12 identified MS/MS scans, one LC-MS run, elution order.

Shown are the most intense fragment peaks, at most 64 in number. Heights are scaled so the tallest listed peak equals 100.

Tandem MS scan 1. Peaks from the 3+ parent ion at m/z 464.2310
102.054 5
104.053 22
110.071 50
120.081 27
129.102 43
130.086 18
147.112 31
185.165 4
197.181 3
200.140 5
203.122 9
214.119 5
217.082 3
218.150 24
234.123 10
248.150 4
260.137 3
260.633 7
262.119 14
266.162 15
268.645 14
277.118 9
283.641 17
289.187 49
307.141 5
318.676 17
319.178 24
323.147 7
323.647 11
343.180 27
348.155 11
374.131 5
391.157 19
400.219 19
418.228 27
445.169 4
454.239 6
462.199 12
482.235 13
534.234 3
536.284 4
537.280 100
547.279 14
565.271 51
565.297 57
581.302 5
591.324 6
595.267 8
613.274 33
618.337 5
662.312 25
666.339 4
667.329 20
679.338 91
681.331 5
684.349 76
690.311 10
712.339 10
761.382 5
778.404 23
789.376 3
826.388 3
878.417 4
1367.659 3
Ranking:
#1 HKSEMVNFEAAK - confident, 99%
Matched peaks: 679.338 (y6); 684.349 (a6); 565.297 (y5); 110.071 (imm H); 289.187 (y3); 129.102 (y1-H2O); 613.274 (b5); 147.112 (y1); 120.081 (imm F); 418.228 (y4); 662.312 (y6-NH3); 218.150 (y2); 778.404 (y7); 104.053 (imm M); 400.219 (y4-H2O); 130.086 (y1-NH3); 266.162 (b2); 262.119 (NF internal); 482.235 (b4); 462.199 (NFEA internal); 348.155 (FEA internal); 712.339 (b6); 234.123 (NF-CO internal); 277.118 (FE internal); 595.267 (b5-H2O); 454.239 (a4); 214.119 (VN internal); 102.054 (imm E); 761.382 (y7-NH3); 200.140 (y2-H2O); 307.141 (b5^2); 248.150 (b2-H2O); 826.388 (b7); 217.082 (SE internal)

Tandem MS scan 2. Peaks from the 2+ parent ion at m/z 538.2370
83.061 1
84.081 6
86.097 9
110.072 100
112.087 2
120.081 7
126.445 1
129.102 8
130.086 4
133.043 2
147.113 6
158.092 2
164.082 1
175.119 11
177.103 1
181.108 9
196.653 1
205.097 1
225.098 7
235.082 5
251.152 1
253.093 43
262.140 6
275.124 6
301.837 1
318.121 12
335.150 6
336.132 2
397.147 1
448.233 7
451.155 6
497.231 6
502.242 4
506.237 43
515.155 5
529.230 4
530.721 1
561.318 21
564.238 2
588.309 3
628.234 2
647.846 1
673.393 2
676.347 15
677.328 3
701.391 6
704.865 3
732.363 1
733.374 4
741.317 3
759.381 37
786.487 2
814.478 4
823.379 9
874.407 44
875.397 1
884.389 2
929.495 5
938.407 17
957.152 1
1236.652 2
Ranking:
#1 HDM[Oxidation]DLIC[Carbamidomethyl]R - confident, 99%
Matched peaks: 110.072 (imm H); 874.407 (y7-CH4SO); 506.237 (parent-CH4SO^2); 253.093 (b2); 759.381 (y6-CH4SO); 561.318 (y4); 938.407 (y7); 676.347 (y5); 318.121 (y2-NH3); 175.119 (y1); 86.097 (imm L/I); 823.379 (y6); 225.098 (a2); 448.233 (y3); 335.150 (y2); 451.155 (b4-CH4SO); 515.155 (b4); 235.082 (b2-H2O); 529.230 (parent-H2O^2); 677.328 (b6-CH4SO); 741.317 (b6); 158.092 (y1-NH3); 133.043 (imm C(cam)); 112.087 (imm R-NH3); 628.234 (b5); 564.238 (b5-CH4SO); 336.132 (b3-CH4SO)

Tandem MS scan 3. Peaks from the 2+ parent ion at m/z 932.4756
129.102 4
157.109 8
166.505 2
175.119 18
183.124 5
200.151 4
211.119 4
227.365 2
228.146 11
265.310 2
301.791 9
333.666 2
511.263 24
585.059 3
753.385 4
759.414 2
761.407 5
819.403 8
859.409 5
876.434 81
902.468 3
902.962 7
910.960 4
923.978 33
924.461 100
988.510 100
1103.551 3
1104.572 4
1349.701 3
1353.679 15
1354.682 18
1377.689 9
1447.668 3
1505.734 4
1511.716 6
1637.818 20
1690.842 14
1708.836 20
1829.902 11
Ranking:
#1 RAPGEHLDTQSALQANR - fairly confident, 90%
Matched peaks: 988.510 (y9); 876.434 (b8); 511.263 (b5); 175.119 (y1); 1354.682 (y12 M+1); 1353.679 (y12); 228.146 (b2); 157.109 (y1-H2O); 859.409 (b8-NH3); 761.407 (b7); 200.151 (a2); 211.119 (b2-NH3); 1103.551 (y10); 759.414 (y7)

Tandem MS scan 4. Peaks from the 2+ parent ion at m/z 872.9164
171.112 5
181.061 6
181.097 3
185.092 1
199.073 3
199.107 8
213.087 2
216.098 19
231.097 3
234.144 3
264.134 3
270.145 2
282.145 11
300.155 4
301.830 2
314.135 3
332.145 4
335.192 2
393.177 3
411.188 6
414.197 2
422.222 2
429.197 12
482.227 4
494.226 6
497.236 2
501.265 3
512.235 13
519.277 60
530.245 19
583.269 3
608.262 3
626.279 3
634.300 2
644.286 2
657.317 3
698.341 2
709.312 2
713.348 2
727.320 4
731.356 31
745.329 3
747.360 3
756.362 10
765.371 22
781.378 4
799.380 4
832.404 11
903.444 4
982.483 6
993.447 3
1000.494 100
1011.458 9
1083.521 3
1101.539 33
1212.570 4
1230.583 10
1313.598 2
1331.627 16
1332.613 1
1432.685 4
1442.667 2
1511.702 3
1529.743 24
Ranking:
#1 SQPTTETPATPDPSTSK - confident, 99%
Matched peaks: 1000.494 (y10); 519.277 (y5); 1101.539 (y11); 731.356 (y7); 1529.743 (y15); 765.371 (y15^2); 530.245 (PTTET internal); 216.098 (b2); 1331.627 (y13); 429.197 (PTTE internal); 282.145 (PTT-H2O internal); 832.404 (y8); 756.362 (y15-H2O^2); 1230.583 (y12); 199.107 (PT internal); 982.483 (y10-H2O); 411.188 (TPDP internal); 171.112 (PT-CO internal); 1432.685 (y14); 332.145 (TTE internal); 482.227 (PATPD internal); 903.444 (y9); 300.155 (PTT internal); 727.320 (b7-H2O); 1212.570 (y12-H2O); 657.317 (y13-H2O^2); 1511.702 (b15); 745.329 (b7); 1083.521 (y11-H2O); 181.097 (PT-H2O internal); 234.144 (y2); 199.073 (b2-NH3); 231.097 (TE internal); 314.135 (TPD internal); 501.265 (y5-H2O); 626.279 (b6-H2O); 634.300 (y6); 497.236 (b5-H2O); 644.286 (b6); 270.145 (TPA internal); 335.192 (y3); 713.348 (y7-H2O); 213.087 (PD internal); 414.197 (b4); 422.222 (y4); 185.092 (PS internal)

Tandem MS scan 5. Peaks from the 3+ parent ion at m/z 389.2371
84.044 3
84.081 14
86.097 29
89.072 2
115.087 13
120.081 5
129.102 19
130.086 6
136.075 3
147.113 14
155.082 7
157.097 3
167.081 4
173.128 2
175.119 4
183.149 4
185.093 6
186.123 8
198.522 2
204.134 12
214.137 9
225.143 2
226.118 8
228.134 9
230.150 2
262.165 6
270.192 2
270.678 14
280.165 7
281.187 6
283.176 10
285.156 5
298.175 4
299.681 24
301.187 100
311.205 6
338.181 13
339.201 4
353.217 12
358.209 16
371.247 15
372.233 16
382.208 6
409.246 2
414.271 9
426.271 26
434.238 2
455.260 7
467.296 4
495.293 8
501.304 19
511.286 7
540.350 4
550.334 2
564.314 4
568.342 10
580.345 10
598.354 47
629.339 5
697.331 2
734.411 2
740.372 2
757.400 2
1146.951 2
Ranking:
#1 TKAGPLPSLPGK - confident, 99%
Matched peaks: 301.187 (b3); 598.354 (y6); 86.097 (imm L/I); 299.681 (y6^2); 501.304 (y5); 129.102 (y1-H2O); 358.209 (b4); 147.113 (y1); 84.081 (imm K-NH3); 204.134 (y2); 568.342 (b6); 283.176 (b3-H2O); 580.345 (y6-H2O); 414.271 (y4); 228.134 (b5^2); 226.118 (AGP internal); 186.123 (y2-H2O); 455.260 (b5); 280.165 (LPS-H2O internal); 155.082 (GP internal); 185.093 (PS internal); 130.086 (y1-NH3); 298.175 (LPS internal); 339.201 (AGPL internal); 167.081 (PS-H2O internal); 540.350 (a6); 157.097 (PS-CO internal); 550.334 (b6-H2O); 230.150 (b2)

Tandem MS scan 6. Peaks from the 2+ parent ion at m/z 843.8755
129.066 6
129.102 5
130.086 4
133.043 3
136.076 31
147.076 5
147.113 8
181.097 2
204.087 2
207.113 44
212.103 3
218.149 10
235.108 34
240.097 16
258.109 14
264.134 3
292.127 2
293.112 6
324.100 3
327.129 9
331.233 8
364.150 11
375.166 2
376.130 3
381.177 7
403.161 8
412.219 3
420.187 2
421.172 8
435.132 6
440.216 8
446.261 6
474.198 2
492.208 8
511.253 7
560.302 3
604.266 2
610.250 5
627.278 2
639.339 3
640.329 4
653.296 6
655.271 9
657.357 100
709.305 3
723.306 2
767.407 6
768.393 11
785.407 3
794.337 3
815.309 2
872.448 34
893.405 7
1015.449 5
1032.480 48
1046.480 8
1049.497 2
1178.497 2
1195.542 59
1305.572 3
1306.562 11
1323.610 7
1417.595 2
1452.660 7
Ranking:
#1 AYEQYC[Carbamidomethyl]SQPNDLAK - confident, 99%
Matched peaks: 657.357 (y6); 1195.542 (y10); 1032.480 (y9); 207.113 (a2); 235.108 (b2); 872.448 (y8); 136.076 (imm Y); 240.097 (EQ-H2O internal); 258.109 (EQ internal); 364.150 (b3); 768.393 (y7-NH3); 1306.562 (y11-NH3); 218.149 (y2); 327.129 (PND internal); 655.271 (b5); 403.161 (YEQ-H2O internal); 421.172 (YEQ internal); 331.233 (y3); 440.216 (PNDL internal); 147.113 (y1); 492.208 (b4); 511.253 (PNDLA internal); 1323.610 (y11); 446.261 (y4); 293.112 (YE internal); 653.296 (y11-H2O^2); 767.407 (y7-H2O); 1015.449 (y9-NH3); 129.102 (y1-H2O); 640.329 (y6-NH3); 130.086 (y1-NH3); 639.339 (y6-H2O); 560.302 (y5); 324.100 (YC[Carbamidomethyl] internal); 376.130 (C[Carbamidomethyl]SQ internal); 212.103 (PN internal); 133.043 (imm C(cam)); 264.134 (QY-CO internal); 474.198 (b4-H2O); 292.127 (QY internal); 627.278 (a5); 815.309 (b6)

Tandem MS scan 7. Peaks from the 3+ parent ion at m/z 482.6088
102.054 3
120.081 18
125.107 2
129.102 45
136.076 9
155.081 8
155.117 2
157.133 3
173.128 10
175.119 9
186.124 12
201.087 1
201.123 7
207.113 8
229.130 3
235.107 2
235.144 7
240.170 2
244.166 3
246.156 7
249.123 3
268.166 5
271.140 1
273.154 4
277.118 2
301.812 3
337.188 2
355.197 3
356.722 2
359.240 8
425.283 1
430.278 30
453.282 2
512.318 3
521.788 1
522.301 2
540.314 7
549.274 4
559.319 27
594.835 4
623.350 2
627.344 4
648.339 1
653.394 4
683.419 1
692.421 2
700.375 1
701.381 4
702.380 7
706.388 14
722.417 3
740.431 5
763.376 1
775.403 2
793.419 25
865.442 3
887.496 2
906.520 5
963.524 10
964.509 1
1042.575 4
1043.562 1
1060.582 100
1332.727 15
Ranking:
#1 LSGKPGISFEAIAR - confident, 99%
Matched peaks: 1060.582 (y10); 430.278 (y4); 559.319 (y5); 793.419 (y7); 120.081 (imm F); 1332.727 (y13); 706.388 (y6); 186.124 (GK internal); 963.524 (y9); 173.128 (a2); 175.119 (y1); 155.081 (PG internal); 359.240 (y3); 207.113 (SF-CO internal); 201.123 (b2); 540.314 (b6); 246.156 (y2); 740.431 (b8); 268.166 (PGI internal); 273.154 (SGK internal); 1042.575 (y10-H2O); 594.835 (y11^2); 627.344 (b13-H2O^2); 653.394 (b7); 102.054 (imm E); 722.417 (b8-H2O); 512.318 (a6); 229.130 (y2-NH3); 249.123 (FE-CO internal); 355.197 (PGIS internal); 277.118 (FE internal); 623.350 (y12^2); 887.496 (b9); 775.403 (y7-H2O); 235.107 (SF internal); 522.301 (b6-H2O); 201.087 (EA internal); 521.788 (y10-H2O^2)

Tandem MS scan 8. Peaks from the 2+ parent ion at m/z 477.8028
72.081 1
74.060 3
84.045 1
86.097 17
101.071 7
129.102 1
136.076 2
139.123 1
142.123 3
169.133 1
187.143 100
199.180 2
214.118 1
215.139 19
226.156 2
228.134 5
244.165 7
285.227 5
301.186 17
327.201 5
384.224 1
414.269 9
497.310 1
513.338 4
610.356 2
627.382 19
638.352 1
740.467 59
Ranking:
#1 TIINVLGPK - confident, 99%
Matched peaks: 187.143 (a2); 740.467 (y7); 215.139 (b2); 627.382 (y6); 86.097 (imm L/I); 301.186 (y3); 414.269 (y4); 244.165 (y2); 327.201 (INV internal); 228.134 (IN internal); 513.338 (y5); 74.060 (a1); 226.156 (y2-H2O); 610.356 (y6-NH3); 214.118 (NV internal); 129.102 (y1-H2O); 72.081 (imm V); 384.224 (NVLG internal)

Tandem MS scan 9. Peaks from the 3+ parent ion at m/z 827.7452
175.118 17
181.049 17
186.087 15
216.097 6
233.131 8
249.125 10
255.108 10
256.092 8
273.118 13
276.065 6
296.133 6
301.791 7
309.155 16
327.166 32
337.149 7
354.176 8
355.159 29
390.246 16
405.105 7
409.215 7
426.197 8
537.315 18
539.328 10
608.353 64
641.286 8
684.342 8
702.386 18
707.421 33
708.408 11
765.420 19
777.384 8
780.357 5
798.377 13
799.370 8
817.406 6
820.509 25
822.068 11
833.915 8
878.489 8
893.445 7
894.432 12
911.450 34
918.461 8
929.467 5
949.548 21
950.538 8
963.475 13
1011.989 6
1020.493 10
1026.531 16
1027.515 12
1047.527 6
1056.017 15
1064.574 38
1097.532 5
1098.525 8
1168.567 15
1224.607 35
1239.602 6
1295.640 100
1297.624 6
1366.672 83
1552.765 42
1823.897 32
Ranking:
#1 QGSVANTGTLWAAC[Carbamidomethyl]DELVAFSKR - confident, 99%
Matched peaks: 1295.640 (y11); 1366.672 (y12); 608.353 (y5); 1552.765 (y13); 1064.574 (y9); 1224.607 (y10); 911.450 (b10-H2O); 707.421 (y6); 1823.897 (y16); 355.159 (b4-NH3); 820.509 (y7); 949.548 (y8); 537.315 (y4); 175.118 (y1); 390.246 (y3); 186.087 (b2); 1168.567 (b12-H2O); 798.377 (b9-H2O); 273.118 (b3); 822.068 (parent-NH3^3); 255.108 (b3-H2O); 426.197 (b5-NH3); 641.286 (b7-NH3); 354.176 (b4-H2O); 799.370 (b9-NH3); 256.092 (b3-NH3); 1098.525 (b11-NH3); 405.105 (C[Carbamidomethyl]DE internal); 216.097 (NT internal); 276.065 (C[Carbamidomethyl]D internal); 1239.602 (b13-H2O); 1097.532 (b11-H2O); 929.467 (b10)

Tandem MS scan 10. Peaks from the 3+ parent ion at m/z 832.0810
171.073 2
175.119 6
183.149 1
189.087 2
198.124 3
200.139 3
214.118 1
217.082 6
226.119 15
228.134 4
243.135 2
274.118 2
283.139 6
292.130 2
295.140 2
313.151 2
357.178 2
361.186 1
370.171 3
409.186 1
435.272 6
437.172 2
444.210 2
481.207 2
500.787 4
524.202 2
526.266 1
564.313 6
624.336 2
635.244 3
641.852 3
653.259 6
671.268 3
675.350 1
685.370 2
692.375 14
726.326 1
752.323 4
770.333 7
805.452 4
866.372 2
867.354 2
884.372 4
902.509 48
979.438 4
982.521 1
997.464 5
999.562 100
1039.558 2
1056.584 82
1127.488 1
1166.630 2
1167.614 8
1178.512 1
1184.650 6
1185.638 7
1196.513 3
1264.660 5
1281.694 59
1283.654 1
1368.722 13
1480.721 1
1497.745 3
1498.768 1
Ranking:
#1 TDYGSFVNLESPQGPPIQEFLR - confident, 99%
Matched peaks: 999.562 (y8); 1056.584 (y9); 1281.694 (y11); 902.509 (y7); 226.119 (PQ internal); 692.375 (y5); 1368.722 (y12); 1167.614 (y10-NH3); 770.333 (b7); 175.119 (y1); 217.082 (b2); 283.139 (PQG internal); 564.313 (y4); 653.259 (b6-H2O); 1184.650 (y10); 435.272 (y3); 997.464 (b9); 1264.660 (y11-NH3); 884.372 (b8); 228.134 (NL internal); 805.452 (y6); 752.323 (b7-H2O); 671.268 (b6); 1196.513 (b11-NH3); 370.171 (SPQG internal); 200.139 (NL-CO internal); 198.124 (PQ-CO internal); 1166.630 (y10-H2O); 867.354 (b8-NH3); 313.151 (SPQ internal); 357.178 (NLE internal); 437.172 (b4); 189.087 (a2); 524.202 (b5); 866.372 (b8-H2O); 1039.558 (y9-NH3); 444.210 (NLES internal); 295.140 (SPQ-H2O internal); 243.135 (LE internal); 274.118 (GSF-H2O internal); 292.130 (GSF internal); 361.186 (FVN internal); 214.118 (VN internal); 675.350 (y5-NH3)

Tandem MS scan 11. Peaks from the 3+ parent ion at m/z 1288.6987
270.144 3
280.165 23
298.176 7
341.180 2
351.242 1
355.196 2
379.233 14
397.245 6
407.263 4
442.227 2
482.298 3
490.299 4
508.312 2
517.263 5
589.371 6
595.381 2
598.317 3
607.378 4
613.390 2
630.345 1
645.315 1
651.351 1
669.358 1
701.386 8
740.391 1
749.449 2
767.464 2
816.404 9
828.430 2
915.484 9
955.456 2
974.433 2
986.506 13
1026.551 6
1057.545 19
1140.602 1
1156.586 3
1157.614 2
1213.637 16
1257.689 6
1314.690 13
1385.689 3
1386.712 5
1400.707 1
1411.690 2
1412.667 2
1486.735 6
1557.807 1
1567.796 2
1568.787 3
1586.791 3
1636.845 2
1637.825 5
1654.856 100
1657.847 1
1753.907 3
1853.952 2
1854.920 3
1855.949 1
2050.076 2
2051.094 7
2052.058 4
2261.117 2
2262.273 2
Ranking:
#1 IISVTVTAGTTNVC[Carbamidomethyl]SVPIPVTVPATATGVAAVDALGSEPK - fairly confident, 90%
Matched peaks: 1654.856 (y18); 280.165 (PVT-H2O internal); 1057.545 (y11); 1213.637 (y13); 1314.690 (y14); 986.506 (y10); 915.484 (y9); 816.404 (y8); 701.386 (y7); 298.176 (PVT internal); 2051.094 (y22); 397.245 (SVPI internal); 1486.735 (b15-H2O); 1257.689 (b13); 517.263 (y5); 1637.825 (y18-NH3); 407.263 (VPIP internal); 607.378 (PIPVTV internal); 1586.791 (b16-NH3); 598.317 (y13-H2O^2); 270.144 (PAT internal); 1753.907 (y19); 1636.845 (y18-H2O); 355.196 (y3-H2O); 508.312 (PIPVT internal); 595.381 (b6-H2O); 767.464 (b8-H2O); 341.180 (PATA internal); 442.227 (y4-H2O); 613.390 (b6); 630.345 (y6); 1400.707 (b14-NH3); 1557.807 (y17)

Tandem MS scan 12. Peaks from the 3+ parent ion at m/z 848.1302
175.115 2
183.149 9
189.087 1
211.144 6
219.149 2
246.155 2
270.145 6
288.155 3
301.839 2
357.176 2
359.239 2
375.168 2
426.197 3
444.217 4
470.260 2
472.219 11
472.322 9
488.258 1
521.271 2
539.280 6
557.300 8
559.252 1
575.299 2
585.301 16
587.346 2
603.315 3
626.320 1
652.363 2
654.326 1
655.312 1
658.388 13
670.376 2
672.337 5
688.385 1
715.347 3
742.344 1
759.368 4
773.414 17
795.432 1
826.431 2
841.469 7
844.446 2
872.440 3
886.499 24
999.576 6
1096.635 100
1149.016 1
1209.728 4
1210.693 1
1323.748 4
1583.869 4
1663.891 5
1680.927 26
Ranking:
#1 STVSSLLSSPPYNLPIIDADLLAR - confident, 99%
Matched peaks: 1096.635 (y10); 1680.927 (y15); 886.499 (y8); 773.414 (y7); 585.301 (PPYNL internal); 658.388 (y6); 472.219 (PPYN internal); 183.149 (LP-CO internal); 472.322 (y4); 557.300 (b6-H2O); 211.144 (LP internal); 270.145 (b3-H2O); 999.576 (y9); 1663.891 (y15-NH3); 1323.748 (y12); 1209.728 (y11); 1583.869 (y14); 288.155 (b3); 587.346 (y5); 375.168 (PYN internal); 670.376 (b7-H2O); 575.299 (b6); 357.176 (b4-H2O); 844.446 (b9-H2O); 246.155 (y2); 359.239 (y3); 189.087 (b2); 688.385 (b7)

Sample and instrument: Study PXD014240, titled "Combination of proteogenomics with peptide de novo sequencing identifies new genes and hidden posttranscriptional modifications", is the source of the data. The sample was obtained from Sordaria macrospora. Experimental condition: strain: R19027 (wild type); genotype: wild type; genome: PRJNA391581; material: mycelium; time: 7 days; medium: BMM liquid medium; method: trypsin digestion, pH 8. Cleaved with trypsin.